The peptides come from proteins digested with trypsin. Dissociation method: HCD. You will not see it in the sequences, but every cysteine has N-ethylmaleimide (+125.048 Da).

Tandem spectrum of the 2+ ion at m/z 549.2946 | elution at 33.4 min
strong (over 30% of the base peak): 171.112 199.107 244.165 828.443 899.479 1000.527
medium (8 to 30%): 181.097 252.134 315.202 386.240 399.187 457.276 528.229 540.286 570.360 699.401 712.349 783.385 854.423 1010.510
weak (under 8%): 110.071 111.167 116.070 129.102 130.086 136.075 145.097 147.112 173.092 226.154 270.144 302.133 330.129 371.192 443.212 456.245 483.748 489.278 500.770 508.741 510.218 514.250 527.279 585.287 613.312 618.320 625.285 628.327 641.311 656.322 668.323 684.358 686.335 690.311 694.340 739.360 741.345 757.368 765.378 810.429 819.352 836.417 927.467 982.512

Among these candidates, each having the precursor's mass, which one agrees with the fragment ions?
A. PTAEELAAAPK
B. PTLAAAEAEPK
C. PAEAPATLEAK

Answer: A

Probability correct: 99%
Fragment matches: 147.112 = y1, 244.165 = y2, 315.202 = y3, 386.240 = y4, 457.276 = y5, 570.360 = y6, 699.401 = y7, 828.443 = y8, 899.479 = y9, 1000.527 = y10, 500.770 = y10++, 199.107 = b2, 270.144 = b3, 399.187 = b4, 528.229 = b5, 641.311 = b6, 712.349 = b7, 783.385 = b8, 854.423 = b9, 129.102 = y1-H2O, 130.086 = y1-NH3, 226.154 = y2-H2O, 810.429 = y8-H2O, 982.512 = y10-H2O, 181.097 = b2-H2O, 252.134 = b3-H2O, 510.218 = b5-H2O, 694.340 = b7-H2O, 765.378 = b8-H2O, 836.417 = b9-H2O, 171.112 = a2, 371.192 = a4, 684.358 = a7, 540.286 = parent-H2O++, 145.097 = int TA-CO, 173.092 = int TA, 302.133 = int TAE, 330.129 = int AEE, 443.212 = int AEEL